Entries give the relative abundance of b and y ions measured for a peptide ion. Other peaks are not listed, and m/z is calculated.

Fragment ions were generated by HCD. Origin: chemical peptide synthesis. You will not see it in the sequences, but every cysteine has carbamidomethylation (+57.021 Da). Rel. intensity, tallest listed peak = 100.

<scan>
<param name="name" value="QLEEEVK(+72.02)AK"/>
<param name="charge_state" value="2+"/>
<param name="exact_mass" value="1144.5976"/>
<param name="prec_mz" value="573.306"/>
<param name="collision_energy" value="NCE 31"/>
<MZ>775.420 147.113 418.266 646.377 218.150 500.235 371.193 728.346 1017.546 242.150 928.462 259.171 509.277 904.462</MZ>
<abundance>100 68 67 50 47 26 15 11 6 6 3 1 1 1</abundance>
<ann>"y6" "y1" "y3" "y5" "y2" "b4" "b3" "b6" "y8" "b2" "b7" "y4 2+" "y8 2+" "y7"</ann>
</scan>

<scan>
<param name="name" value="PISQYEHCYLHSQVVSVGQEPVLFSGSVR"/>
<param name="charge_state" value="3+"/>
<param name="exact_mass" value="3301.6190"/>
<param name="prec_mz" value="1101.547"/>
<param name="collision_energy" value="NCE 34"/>
<MZ>1275.669 961.547 1461.770 822.367 1560.838 1291.578 871.901 714.822 175.119 1374.738 1090.589 211.144 652.341 765.425 1178.494 758.338 505.273 298.176 855.400 921.436 1218.648 1015.430 426.235 1659.906 1874.997 418.241 864.494 1428.636 718.341 1546.748 1787.965 1515.669 964.952</MZ>
<abundance>100 99 70 45 41 34 34 27 26 25 24 20 19 18 16 14 13 12 12 11 11 10 9 9 8 7 7 7 6 6 5 5 4</abundance>
<ann>"y12" "y9" "y14" "b13 2+" "y15" "b10" "b14 2+" "b11 2+" "y1" "y13" "y10" "b2" "y6" "y7" "b9" "b12 2+" "y5" "b3" "b7" "b15 2+" "y11" "b8" "b4" "y16" "y18" "y4" "y8" "b11" "b6" "y27 2+" "y17" "b12" "b16 2+"</ann>
</scan>

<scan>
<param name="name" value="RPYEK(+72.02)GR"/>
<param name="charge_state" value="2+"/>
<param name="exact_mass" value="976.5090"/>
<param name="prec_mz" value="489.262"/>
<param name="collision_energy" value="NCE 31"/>
<MZ>821.415 546.267 432.257 411.211 803.405 175.119 746.383 724.362 254.161 561.299 417.224 402.206 232.140 373.695</MZ>
<abundance>100 30 30 25 24 22 14 13 12 9 8 2 2 1</abundance>
<ann>"y6" "b4" "y3" "y6 2+" "b6" "y1" "b5" "y5" "b2" "y4" "b3" "b6 2+" "y2" "b5 2+"</ann>
</scan>

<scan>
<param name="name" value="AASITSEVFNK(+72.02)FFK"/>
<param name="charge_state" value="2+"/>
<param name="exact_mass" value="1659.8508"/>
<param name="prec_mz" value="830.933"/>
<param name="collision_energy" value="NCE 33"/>
<MZ>1318.668 230.114 1217.620 902.477 1001.545 143.081 755.409 147.113 441.250 641.366 1130.588 294.181 444.245 343.198 1220.616 609.314</MZ>
<abundance>100 77 67 66 45 38 37 35 32 31 29 22 13 8 7 6</abundance>
<ann>"y10" "b3" "y9" "y6" "y7" "b2" "y5" "y1" "y3" "y4" "y8" "y2" "b5" "b4" "b11" "y9 2+"</ann>
</scan>

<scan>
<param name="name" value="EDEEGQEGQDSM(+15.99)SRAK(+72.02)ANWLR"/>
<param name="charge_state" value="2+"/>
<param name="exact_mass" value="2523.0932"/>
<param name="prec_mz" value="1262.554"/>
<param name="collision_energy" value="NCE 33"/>
<MZ>560.183 245.077 374.119 688.242 288.203 817.285 175.119</MZ>
<abundance>100 82 59 20 20 19 15</abundance>
<ann>"b5" "b2" "b3" "b6" "y2" "b7" "y1"</ann>
</scan>

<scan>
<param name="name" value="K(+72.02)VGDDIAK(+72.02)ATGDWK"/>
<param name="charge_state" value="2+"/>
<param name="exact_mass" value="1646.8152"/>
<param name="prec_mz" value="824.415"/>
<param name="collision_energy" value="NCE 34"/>
<MZ>1348.638 677.325 948.479 333.192 606.288 877.441 300.192 147.113 1176.589 505.241 1447.706 1061.563 357.213 448.219 472.240 587.267 1291.616</MZ>
<abundance>100 54 50 46 44 37 34 27 19 16 15 14 14 9 9 7 7</abundance>
<ann>"y12" "y6" "y8" "y2" "y5" "y7" "b2" "y1" "y10" "y4" "y13" "y9" "b3" "y3" "b4" "b5" "y11"</ann>
</scan>

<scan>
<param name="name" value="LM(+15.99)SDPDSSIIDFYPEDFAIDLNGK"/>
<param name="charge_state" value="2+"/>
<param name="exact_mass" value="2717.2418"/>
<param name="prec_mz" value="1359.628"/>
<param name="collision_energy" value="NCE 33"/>
<MZ>1218.600 546.288 463.186 560.238 1381.663 261.127 730.409 877.478 318.177 659.372 1643.759 431.261 1528.732 204.134 849.329 992.505 962.414 762.297 1756.843 348.159 675.265 1121.547 1075.498 1500.656 147.113 1190.525</MZ>
<abundance>100 58 31 29 28 27 27 26 25 23 22 22 15 12 11 11 11 9 9 8 7 6 5 5 4 4</abundance>
<ann>"y11" "y5" "b4" "b5" "y12" "b2" "y7" "y8" "y3" "y6" "y14" "y4" "y13" "y2" "b8" "y9" "b9" "b7" "y15" "b3" "b6" "y10" "b10" "b13" "y1" "b11"</ann>
</scan>

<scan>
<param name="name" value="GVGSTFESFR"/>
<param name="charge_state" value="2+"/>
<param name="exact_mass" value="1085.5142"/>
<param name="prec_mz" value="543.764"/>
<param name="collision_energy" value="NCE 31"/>
<MZ>930.432 157.097 685.330 538.262 786.378 873.410 175.119 409.219 214.119 437.209 343.169 322.187 912.410 393.693 301.151 549.267 465.719</MZ>
<abundance>100 57 41 39 29 23 21 18 12 7 6 6 5 3 2 1 1</abundance>
<ann>"y8" "b2" "y5" "y4" "y6" "y7" "y1" "y3" "b3" "y7 2+" "y5 2+" "y2" "b9" "y6 2+" "b4" "b6" "y8 2+"</ann>
</scan>

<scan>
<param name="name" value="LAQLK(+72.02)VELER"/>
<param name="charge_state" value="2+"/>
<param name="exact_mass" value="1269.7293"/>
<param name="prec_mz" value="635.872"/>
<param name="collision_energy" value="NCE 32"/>
<MZ>645.357 845.473 958.557 175.119 313.187 185.128 417.246 546.288 579.330 1086.615 426.271 1157.652 304.162 543.811 423.240 1096.625 626.387 725.456 479.782 854.498</MZ>
<abundance>100 88 87 68 68 49 47 40 36 35 17 14 11 11 9 5 3 3 2 1</abundance>
<ann>"y5" "y6" "y7" "y1" "b3" "b2" "y3" "y4" "y9 2+" "y8" "b4" "y9" "y2" "y8 2+" "y6 2+" "b9" "b5" "b6" "y7 2+" "b7"</ann>
</scan>

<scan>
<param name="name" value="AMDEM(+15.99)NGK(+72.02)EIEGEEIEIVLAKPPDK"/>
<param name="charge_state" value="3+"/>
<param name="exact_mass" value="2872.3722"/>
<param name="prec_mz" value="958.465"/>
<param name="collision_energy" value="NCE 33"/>
<MZ>456.245 768.461 867.530 584.340 1109.656 655.377 980.614 359.193 1094.413 147.113 1207.497 1336.540 1537.847 203.085 318.112 262.140 1083.581 384.734</MZ>
<abundance>100 34 27 20 18 16 12 9 9 8 7 7 6 6 6 5 4 4</abundance>
<ann>"y4" "y7" "y8" "y5" "y10" "y6" "y9" "y3" "b9" "y1" "b10" "b11" "y14" "b2" "b3" "y2" "y19 2+" "y7 2+"</ann>
</scan>

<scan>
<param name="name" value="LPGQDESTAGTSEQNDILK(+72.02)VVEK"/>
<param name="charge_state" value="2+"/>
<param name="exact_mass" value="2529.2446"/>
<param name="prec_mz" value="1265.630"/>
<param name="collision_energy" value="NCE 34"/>
<MZ>375.224 474.292 674.408 787.492 276.155 147.113 511.251 396.224 211.144</MZ>
<abundance>100 89 63 48 47 36 23 21 21</abundance>
<ann>"y3" "y4" "y5" "y6" "y2" "y1" "b5" "b4" "b2"</ann>
</scan>

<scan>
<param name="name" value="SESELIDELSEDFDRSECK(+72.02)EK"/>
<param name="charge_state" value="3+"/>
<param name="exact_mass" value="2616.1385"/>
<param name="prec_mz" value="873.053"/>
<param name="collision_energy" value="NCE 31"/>
<MZ>217.082 546.241 433.157 147.113 304.114 774.352 659.325 1016.478 276.155 476.271 693.304 852.377 1765.776</MZ>
<abundance>100 28 23 15 15 6 5 5 5 4 3 2 1</abundance>
<ann>"b2" "b5" "b4" "y1" "b3" "b7" "b6" "b9" "y2" "y3" "y10 2+" "y6" "b15"</ann>
</scan>